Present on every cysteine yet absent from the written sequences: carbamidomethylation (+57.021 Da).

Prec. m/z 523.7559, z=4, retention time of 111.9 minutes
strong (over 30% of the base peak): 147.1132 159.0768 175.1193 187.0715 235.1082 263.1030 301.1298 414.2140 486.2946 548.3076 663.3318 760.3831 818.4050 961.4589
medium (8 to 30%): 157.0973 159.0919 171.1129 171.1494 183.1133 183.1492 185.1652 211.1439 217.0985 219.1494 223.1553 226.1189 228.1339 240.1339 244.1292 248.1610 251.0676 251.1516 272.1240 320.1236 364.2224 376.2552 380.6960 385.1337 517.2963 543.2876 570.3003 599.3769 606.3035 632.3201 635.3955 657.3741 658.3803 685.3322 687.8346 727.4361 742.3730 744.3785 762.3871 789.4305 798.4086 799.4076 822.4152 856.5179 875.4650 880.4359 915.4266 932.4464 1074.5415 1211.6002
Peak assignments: 147.1132 (y1+), 248.1610 (y2+), 376.2552 (y3+), 548.3076 (y5+), 663.3318 (y6+), 760.3831 (y7+), 380.6960 (y7++), 961.4589 (y9+), 1074.5415 (y10+), 1211.6002 (y11+), 606.3035 (y11++), 687.8346 (y12++), 744.3785 (y13++), 822.4152 (y15++), 187.0715 (b2+), 742.3730 (y7-H2O+), 159.0768 (a2+), 272.1240 (int. DGV), 320.1236 (int. FDG), 385.1337 (int. PN(+0.98)GD), 414.2140 (int. LYH)
Leading candidate: ADFDGVLYHISNPN(+0.98)GDKTK
How sure: almost certain, 99%
PTMs: deamidation on N14
Formula: C92H138N24O32
Theoretical neutral mass: 2090.9909 Da
Precursor mass error: +1.7 ppm
Share of listed intensity explained: 37%
Protein: Actin-related protein 2/3 complex subunit 2 (ARPC2, O15144)
Residues: 36-54
Residues whose order the peaks leave open: A1-D2, F3-D4, G5-V6, S11-N12, G15-D16

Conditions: Material from Homo sapiens was analysed. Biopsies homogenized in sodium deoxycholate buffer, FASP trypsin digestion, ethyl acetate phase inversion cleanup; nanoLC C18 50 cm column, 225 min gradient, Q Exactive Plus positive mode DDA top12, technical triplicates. The sample: material: colon mucosa biopsy (sigmoid); clinical group: ulcerative colitis (non-inflamed tissue); method: nanoLC C18, Q Exactive Plus, positive DDA, label-free. The fragmentation method was HCD.